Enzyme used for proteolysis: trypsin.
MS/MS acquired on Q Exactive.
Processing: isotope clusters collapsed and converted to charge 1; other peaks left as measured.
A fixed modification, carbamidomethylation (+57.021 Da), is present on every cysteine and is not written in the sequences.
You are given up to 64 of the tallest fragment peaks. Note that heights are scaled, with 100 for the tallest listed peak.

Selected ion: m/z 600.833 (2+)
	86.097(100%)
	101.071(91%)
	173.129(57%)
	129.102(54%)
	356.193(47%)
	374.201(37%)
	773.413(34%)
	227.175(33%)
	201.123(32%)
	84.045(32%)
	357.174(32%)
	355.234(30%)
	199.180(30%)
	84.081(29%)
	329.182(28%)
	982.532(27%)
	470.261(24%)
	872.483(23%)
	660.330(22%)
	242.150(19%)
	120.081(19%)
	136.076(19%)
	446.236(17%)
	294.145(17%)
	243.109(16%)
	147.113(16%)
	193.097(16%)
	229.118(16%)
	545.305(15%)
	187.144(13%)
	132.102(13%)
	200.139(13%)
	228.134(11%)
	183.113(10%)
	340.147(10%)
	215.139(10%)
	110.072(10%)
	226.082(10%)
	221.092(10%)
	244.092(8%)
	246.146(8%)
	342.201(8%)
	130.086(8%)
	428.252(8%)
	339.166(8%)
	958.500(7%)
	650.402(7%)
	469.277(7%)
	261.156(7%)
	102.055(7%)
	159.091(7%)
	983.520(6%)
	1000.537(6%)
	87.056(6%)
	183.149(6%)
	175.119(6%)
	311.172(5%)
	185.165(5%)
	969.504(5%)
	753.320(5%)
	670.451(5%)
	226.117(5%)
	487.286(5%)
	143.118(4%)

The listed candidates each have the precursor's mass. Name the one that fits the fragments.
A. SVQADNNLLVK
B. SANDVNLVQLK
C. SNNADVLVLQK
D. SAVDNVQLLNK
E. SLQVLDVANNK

E. b and y ions matched to peaks: 1 for A, 1 for B, 1 for C, 2 for D and 11 for E.

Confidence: 99%
Interpreted peaks:
84.045: imm Q-NH3
84.081: imm K-NH3
86.097: imm L/I
87.056: imm N
101.071: imm Q
129.102: y1-H2O
130.086: y1-NH3
147.113: y1
173.129: a2
183.113: b2-H2O
201.123: b2
261.156: y2
311.172: b3-H2O
329.182: b3
428.252: b4
446.236: y4
545.305: y5
660.330: y6
773.413: y7
872.483: y8
982.532: y9-H2O
983.520: y9-NH3
1000.537: y9